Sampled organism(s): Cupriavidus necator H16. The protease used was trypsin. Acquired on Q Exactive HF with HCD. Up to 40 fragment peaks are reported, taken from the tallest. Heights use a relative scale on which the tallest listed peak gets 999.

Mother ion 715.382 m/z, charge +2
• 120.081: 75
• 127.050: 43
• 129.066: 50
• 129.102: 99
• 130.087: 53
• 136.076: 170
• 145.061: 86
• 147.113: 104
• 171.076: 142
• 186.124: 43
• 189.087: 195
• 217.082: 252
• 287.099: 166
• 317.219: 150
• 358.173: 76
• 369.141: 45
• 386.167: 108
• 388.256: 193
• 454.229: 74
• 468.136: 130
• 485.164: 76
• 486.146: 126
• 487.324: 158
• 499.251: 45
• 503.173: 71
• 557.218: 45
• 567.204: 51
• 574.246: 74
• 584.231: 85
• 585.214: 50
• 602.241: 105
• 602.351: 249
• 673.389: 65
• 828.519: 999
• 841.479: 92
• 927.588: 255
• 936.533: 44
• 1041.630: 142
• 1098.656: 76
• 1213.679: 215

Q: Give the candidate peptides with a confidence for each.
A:
* TDN[+0.9840]GNVILDVAGLK: very high

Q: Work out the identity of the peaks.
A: internal AG 129.066, y1-H2O 129.102, y1-NH3 130.087, y1 147.113, a2 189.087, b2 217.082, internal N[+0.9840]GN 287.099, y3 317.219, internal N[+0.9840]GNV 386.167, y4 388.256, b5-H2O 485.164, b5-NH3 486.146, y5 487.324, b5 503.173, a6 574.246, b6-H2O 584.231, b6-NH3 585.214, b6 602.241, y6 602.351, y8 828.519, y9 927.588, y10 1041.630, y11 1098.656, y12 1213.679